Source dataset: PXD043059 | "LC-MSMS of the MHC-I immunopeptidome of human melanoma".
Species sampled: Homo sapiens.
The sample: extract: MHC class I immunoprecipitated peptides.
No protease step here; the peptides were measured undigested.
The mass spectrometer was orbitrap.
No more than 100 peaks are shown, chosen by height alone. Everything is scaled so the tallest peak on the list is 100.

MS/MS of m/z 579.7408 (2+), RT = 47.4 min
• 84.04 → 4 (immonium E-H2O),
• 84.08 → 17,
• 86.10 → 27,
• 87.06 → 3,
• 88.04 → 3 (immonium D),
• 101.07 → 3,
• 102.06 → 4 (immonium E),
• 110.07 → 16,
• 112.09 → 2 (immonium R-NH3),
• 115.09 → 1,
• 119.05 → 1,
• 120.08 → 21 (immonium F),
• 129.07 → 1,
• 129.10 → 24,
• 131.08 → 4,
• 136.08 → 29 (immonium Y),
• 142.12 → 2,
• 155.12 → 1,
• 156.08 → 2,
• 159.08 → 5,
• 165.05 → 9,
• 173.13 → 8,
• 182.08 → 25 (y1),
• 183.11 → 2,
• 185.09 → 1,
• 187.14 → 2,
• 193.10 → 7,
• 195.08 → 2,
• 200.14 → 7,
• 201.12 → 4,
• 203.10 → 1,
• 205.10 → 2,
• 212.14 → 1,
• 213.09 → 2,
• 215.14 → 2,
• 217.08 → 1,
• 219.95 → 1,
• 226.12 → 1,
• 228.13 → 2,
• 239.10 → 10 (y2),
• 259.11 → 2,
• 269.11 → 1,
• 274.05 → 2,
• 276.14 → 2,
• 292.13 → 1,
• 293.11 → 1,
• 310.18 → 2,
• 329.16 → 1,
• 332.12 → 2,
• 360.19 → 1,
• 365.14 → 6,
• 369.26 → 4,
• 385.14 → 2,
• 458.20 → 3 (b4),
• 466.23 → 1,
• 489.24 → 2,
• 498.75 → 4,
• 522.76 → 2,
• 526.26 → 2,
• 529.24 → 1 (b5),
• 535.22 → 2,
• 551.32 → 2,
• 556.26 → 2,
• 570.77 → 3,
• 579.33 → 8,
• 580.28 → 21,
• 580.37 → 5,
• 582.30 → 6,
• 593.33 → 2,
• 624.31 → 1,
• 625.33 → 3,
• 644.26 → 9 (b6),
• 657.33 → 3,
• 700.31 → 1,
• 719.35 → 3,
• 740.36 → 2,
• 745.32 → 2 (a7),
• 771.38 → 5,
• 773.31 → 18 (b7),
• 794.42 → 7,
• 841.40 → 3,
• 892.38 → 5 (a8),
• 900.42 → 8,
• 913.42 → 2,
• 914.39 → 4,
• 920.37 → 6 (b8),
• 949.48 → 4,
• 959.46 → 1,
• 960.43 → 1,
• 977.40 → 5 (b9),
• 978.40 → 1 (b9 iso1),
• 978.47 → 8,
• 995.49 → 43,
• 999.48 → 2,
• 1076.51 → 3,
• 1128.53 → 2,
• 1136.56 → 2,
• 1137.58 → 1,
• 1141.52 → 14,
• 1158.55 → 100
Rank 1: RADDADEFGY
Conf.: very high
Mods: none
Precursor error: +3.9 ppm
Cleavages seen: 6 of 9
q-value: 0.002
Taxon: Homo sapiens
Precursor neutral mass: 1157.467 Da
Order not shown by the fragments: R1-D4